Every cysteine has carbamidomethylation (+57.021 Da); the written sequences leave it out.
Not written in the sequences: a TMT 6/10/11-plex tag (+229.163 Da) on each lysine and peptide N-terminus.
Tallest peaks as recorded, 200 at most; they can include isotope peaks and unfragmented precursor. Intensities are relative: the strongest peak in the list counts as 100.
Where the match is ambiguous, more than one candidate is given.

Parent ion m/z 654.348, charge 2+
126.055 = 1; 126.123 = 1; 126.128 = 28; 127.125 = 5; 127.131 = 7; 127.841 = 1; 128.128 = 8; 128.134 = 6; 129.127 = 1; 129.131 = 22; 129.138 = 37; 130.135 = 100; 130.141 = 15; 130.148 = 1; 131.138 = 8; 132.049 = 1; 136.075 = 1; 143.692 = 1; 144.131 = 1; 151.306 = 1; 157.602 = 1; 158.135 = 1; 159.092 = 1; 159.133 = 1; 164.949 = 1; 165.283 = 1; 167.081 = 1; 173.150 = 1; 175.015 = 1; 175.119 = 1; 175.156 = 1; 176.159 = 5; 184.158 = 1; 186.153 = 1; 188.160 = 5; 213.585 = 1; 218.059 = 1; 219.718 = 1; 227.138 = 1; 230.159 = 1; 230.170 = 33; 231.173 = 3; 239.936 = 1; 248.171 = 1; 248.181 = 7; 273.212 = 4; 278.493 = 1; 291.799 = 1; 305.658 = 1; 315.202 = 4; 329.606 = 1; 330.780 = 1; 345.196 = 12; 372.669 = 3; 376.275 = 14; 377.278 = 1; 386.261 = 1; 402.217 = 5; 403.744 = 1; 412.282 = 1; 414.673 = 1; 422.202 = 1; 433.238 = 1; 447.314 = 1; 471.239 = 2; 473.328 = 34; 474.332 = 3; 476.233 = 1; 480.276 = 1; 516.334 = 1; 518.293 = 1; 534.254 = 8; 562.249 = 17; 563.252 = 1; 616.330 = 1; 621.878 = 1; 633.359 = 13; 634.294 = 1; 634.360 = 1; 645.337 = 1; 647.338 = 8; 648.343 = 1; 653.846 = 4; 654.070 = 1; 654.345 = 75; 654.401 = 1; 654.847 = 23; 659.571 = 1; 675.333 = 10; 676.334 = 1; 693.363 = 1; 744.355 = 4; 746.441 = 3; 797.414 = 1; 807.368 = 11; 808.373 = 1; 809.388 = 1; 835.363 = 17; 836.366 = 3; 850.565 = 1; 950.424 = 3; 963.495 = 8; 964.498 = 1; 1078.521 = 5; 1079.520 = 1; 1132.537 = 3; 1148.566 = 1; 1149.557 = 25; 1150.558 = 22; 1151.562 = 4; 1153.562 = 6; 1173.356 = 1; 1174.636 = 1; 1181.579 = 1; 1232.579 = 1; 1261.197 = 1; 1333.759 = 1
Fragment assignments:
y1 376.275
y2 473.328
y3 633.359
y4 746.441
y6 963.495
b1 345.196
b2 402.217
b3 562.249
b4 675.333
b5 835.363
y3-17 616.330
a3 534.254
a4 647.338
a5 807.368
p-18^2 645.337
p^2 654.345
int GC 218.059
whole tag 230.170
reporter 126.123
reporter 126.128
reporter 127.125
reporter 127.131
reporter 128.128
reporter 128.134
reporter 129.127
reporter 129.131
reporter 129.138
reporter 130.135
reporter 130.141
reporter 130.148
reporter 131.138
whole tag isotope 231.173
y1 isotope 377.278
y2 isotope 474.332
b3 isotope 563.252
y3 isotope 634.360
a4 isotope 648.343
p^2 isotope 654.847
b4 isotope 676.334
a5 isotope 808.373
b5 isotope 836.366
y6 isotope 964.498
Assignment: DGCICPK (firm, 99%)
Modified residues: only the fixed ones
Molecular formula: C49[13C]8H96N12[15N]2O16S2
Protein: Mucin-5AC (MUC5AC, P98088)
Protein positions: 739-745
Taxon: Homo sapiens
Observed mass: 1306.681 Da
Cleavage: one end was not made by the enzyme
Residues whose order the peaks leave open: none

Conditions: The sample material stems from Homo sapiens. Sample conditions: material: lung tissue; clinical group: never-smoker lung adenocarcinoma without EGFR or ALK alteration; extract: tryptic peptides, high-pH reversed-phase fraction, global proteome; fraction: 12. Proteins were proteolysed with trypsin. Recorded with HCD fragmentation (instrument: Q Exactive).